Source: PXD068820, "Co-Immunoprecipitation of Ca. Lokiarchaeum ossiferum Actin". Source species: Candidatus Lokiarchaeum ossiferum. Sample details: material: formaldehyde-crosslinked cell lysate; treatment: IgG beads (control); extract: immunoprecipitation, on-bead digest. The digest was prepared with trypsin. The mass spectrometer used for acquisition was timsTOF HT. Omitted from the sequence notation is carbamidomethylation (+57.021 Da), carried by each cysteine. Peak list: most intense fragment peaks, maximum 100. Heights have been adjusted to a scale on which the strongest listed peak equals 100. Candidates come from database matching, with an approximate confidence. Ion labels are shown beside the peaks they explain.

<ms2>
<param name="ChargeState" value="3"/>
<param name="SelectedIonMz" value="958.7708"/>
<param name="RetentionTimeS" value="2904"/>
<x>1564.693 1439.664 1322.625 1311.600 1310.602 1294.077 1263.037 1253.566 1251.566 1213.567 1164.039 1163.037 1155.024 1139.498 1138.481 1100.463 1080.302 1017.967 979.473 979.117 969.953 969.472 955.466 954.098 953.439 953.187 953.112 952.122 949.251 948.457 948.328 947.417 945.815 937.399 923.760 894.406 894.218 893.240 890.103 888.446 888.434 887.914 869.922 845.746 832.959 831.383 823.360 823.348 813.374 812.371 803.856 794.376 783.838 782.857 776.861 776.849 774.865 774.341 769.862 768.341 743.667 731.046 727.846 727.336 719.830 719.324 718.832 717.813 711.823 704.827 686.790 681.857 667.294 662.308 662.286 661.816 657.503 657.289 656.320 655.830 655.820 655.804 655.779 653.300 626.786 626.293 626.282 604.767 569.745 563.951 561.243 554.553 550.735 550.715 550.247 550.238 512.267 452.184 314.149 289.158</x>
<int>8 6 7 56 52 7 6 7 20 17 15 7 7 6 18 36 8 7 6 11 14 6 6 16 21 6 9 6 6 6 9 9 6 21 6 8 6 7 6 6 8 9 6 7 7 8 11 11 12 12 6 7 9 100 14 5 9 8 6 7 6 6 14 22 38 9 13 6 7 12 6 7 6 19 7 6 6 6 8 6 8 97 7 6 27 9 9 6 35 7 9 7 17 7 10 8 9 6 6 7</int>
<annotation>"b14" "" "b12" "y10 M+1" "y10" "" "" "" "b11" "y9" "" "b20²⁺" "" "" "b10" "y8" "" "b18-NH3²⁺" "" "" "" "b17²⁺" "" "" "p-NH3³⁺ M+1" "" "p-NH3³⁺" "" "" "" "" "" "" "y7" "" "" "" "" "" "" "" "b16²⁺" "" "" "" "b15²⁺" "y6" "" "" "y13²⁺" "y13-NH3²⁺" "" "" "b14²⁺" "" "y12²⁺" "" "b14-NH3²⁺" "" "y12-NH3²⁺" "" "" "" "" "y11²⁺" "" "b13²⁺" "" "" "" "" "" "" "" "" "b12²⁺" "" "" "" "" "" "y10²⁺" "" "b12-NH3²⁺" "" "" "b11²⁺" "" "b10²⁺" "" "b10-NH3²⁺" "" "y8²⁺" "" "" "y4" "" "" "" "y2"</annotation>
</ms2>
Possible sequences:
1. DLQMHDPETAIANQPIYNCLTCNR: 90%
Modified residues: only the fixed ones | Monoisotopic mass: 2873.2895 Da | Precursor mass error: +0.4 ppm | Intensity explained: 55% | Bond coverage: 11 of 23 | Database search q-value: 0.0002 | Species: Candidatus Lokiarchaeum | Measured neutral mass: 2873.291 Da